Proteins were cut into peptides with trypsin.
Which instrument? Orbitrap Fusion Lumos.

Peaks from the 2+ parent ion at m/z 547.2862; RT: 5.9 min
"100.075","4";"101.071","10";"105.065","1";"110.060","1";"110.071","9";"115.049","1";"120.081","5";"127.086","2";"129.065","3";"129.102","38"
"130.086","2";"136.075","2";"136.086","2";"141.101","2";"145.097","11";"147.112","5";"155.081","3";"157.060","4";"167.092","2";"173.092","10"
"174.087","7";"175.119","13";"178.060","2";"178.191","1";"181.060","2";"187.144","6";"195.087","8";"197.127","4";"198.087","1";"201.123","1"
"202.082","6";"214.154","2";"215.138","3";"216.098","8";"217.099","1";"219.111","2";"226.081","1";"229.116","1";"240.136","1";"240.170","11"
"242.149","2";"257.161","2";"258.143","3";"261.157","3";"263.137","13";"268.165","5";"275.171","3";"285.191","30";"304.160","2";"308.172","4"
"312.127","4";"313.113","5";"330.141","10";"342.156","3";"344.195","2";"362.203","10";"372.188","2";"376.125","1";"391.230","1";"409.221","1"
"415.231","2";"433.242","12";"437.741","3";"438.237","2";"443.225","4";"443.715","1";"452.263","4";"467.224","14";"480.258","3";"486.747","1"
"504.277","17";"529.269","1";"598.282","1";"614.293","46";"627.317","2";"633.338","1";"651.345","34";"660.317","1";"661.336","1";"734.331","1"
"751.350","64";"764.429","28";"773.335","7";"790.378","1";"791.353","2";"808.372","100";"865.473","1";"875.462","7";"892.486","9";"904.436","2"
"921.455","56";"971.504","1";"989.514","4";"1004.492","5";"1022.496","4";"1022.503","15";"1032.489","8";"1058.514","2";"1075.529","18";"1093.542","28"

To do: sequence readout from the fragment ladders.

Since the precursor at m/z 547.2862 has charge 2+, its neutral mass is 1092.558 Da.

y-ion ladder, read starting at the C-terminus, from H2O plus a proton (19.018):
y1 147.112: +128.094 = K
y2 275.171: +128.059 = Q
y3 362.203: +87.032 = S
y4 433.242: +71.039 = A
y5 504.277: +71.035 = A
y6 651.345: +147.068 = F
y7 764.429: +113.084 = L/I
y8 892.486: +128.057 = Q
From the end of the y ladder to the whole peptide (MH+): 201.08 = possibly N + S

b series, N-terminal end first, starting from the mass of a proton (1.007):
b2 202.082: +201.075 = possibly N + S
b3 330.141: +128.059 = Q
b4 443.225: +113.084 = L/I
b6 661.336: +218.111 = possibly A + F

Putting the steps together: (201.075 Da)QLFAASQK. This is not a full sequence. Leu and Ile weigh the same, so both are written L.

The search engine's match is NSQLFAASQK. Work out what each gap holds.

Gap 201.075 -> NS (201.075)
The whole peptide comes to 1092.556 Da, against 1092.558 measured.

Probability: 0.99
Ion assignments: y1-H2O (129.10) | y6 (651.35) | y7 (764.43) | y5 (504.28) | y4 (433.24) | imm(Q) (101.07) | y3 (362.20) | b3 (330.14) | y8 (892.49) | a2 (174.09) | y8-NH3 (875.46) | b2 (202.08) | imm(F) (120.08) | b3-NH3 (313.11) | y1 (147.11) | b3-H2O (312.13) | b4 (443.23) | y2-NH3 (258.14) | y2 (275.17) | y8-H2O^2+ (437.74) | y8-NH3^2+ (438.24) | y2-H2O (257.16) | y3-H2O (344.20) | y4-H2O (415.23) | y1-NH3 (130.09) | b6 (661.34) | y6-H2O (633.34)
Apparently also in the isolation window: ATLGHFYER, 2+, precursor 547.28. Ions: b2 (173.09) | y1 (175.12) | y2 (304.16) | y3 (467.22) | b5 (480.26) | y4 (614.29) | y5 (751.35) | y6 (808.37) | y7 (921.46) | y8 (1022.50)